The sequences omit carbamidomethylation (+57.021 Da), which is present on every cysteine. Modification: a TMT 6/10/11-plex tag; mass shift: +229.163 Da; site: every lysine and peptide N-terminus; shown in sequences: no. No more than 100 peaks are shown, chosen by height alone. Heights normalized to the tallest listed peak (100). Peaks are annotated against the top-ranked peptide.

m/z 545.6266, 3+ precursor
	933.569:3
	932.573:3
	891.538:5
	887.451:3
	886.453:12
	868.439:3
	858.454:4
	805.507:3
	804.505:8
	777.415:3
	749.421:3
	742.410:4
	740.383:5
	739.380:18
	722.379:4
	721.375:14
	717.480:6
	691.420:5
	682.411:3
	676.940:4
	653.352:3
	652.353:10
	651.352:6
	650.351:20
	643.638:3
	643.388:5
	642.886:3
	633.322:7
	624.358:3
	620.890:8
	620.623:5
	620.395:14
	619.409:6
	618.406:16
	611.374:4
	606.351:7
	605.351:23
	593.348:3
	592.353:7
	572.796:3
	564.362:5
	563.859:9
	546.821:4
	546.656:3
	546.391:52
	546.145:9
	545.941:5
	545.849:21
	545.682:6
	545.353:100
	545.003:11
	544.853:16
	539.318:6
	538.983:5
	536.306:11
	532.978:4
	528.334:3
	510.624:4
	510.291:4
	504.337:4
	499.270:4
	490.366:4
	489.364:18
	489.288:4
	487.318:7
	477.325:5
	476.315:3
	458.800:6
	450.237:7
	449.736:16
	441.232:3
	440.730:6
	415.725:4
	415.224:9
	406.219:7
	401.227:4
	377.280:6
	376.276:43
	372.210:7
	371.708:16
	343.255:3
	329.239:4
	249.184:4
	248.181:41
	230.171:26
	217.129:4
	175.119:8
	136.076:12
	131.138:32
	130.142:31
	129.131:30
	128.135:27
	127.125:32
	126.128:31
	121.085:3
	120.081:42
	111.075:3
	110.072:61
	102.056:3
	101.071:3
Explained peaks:
ion	m/z
y1	376.276
y2	536.306
y3	650.351
y4	749.421
b3	489.288
b4	652.353
b5	739.380
b6	886.453
y3-NH3	633.322
b5-H2O	721.375
b6-H2O	868.439
a4	624.358
a6	858.454
immonium F	120.081
immonium Y	136.076
intact tag	230.171
reporter	126.128
reporter	127.125
reporter	128.135
reporter	129.131
reporter	130.142
reporter	131.138
immonium F+i	121.085
y1+i	377.280
y3+i	651.352
b4+i	653.352
b5-H2O+i	722.379
b5+i	740.383
b6+i	887.451
Call: TTGYSFVNCK - 0.99
Elemental formula: C67[13C]8H117N15[15N]2O21S
Calculated mass: 1633.8540 Da
Precursor error: +2.4 ppm
Cleavages seen: 7 of 9
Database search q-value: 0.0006
Protein: Elongation factor Ts, mitochondrial (Tsfm, Q9QYU2)
Protein's organism: Rattus norvegicus
Neutral mass: 1633.858 Da
Stretches of unproven order: T1-G3

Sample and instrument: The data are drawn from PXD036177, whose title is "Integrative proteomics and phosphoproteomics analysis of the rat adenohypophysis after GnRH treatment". The specimen is from Rattus norvegicus. Experimental condition: material: adenohypophysis; multiplexed conditions: negative control and GnRH (gonadorelin) treated. enzyme=trypsin. Mass spectrometer Q Exactive HF, fragmentation HCD.